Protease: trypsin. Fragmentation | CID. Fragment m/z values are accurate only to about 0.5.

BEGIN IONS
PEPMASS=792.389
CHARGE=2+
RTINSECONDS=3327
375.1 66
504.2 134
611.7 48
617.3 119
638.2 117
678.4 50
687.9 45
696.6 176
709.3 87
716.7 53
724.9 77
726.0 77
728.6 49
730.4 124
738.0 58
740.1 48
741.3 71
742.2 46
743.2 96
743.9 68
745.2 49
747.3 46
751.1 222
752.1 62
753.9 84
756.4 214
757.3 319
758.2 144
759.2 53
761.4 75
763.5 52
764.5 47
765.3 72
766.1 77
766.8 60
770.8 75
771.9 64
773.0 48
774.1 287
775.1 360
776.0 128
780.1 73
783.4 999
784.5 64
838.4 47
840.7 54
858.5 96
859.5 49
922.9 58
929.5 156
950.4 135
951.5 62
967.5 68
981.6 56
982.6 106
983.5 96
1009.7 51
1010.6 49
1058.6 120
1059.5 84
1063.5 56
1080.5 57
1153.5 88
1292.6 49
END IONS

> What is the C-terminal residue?
Arginine, R.

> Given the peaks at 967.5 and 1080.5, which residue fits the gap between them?
The peaks are 113.0 apart, matching leucine or isoleucine (L/I) with residue mass 113.1.

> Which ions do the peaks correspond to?
y3+ at 375.1, y4+ at 504.2, y5+ at 617.3, b5-NH3+ at 638.2, b6-NH3+ at 709.3, y6+ at 730.4, p-H2O++ at 783.4, y7+ at 858.5, y7+ iso1 at 859.5, y8+ at 929.5, b8-NH3+ at 950.4, b8-NH3+ iso1 at 951.5, b8+ at 967.5, y9+ at 1058.6, y9+ iso1 at 1059.5, b9-NH3+ at 1063.5, b9+ at 1080.5, y11+ at 1292.6

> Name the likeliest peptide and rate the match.
1. QYAYEAQLLEAER, 99%

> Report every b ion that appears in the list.
b8 and b9.

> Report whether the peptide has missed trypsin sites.
Zero.

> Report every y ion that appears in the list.
y3, y4, y5, y6, y7, y8, y9 and y11.